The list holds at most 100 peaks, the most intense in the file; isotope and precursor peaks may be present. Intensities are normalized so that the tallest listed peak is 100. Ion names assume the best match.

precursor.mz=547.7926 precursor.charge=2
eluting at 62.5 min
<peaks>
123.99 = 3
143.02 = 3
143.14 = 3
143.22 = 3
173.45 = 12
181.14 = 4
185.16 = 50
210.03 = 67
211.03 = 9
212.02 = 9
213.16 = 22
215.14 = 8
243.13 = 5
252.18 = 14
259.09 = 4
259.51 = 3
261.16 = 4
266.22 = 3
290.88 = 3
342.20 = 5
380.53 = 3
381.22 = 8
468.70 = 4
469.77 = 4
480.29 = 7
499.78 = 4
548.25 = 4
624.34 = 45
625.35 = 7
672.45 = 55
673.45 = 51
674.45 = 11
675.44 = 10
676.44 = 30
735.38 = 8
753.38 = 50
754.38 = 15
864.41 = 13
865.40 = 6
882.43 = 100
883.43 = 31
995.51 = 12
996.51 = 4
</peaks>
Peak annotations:
m/z 882.43: y8
m/z 753.38: y7
m/z 185.16: a2
m/z 624.34: y6
m/z 883.43: y8 isotope
m/z 213.16: b2
m/z 754.38: y7 isotope
m/z 252.18: y2
m/z 864.41: y8-H2O
m/z 995.51: y9
m/z 215.14: int(LE-CO)
m/z 381.22: y3
m/z 480.29: y4
m/z 625.35: y6 isotope
m/z 865.40: y8-NH3
m/z 243.13: int(LE)
m/z 342.20: b3
m/z 259.09: int(EE)
m/z 181.14: y1
m/z 996.51: y9 isotope
Best match: VLEEGSVEAR(+6), secure, 99%
Calculated monoisotopic mass: 1093.5711 Da
Matched intensity: 57%
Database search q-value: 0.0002
Taxon: Homo sapiens
Residues the ladder does not order: G5-S6

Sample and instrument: Sample from Homo sapiens. Conditions of this sample: strain: HEK293T; material: cells; extract: FLAG pull-down of PP7-tagged RNA. Proteolytic enzyme: trypsin. Instrument: Orbitrap Fusion, HCD.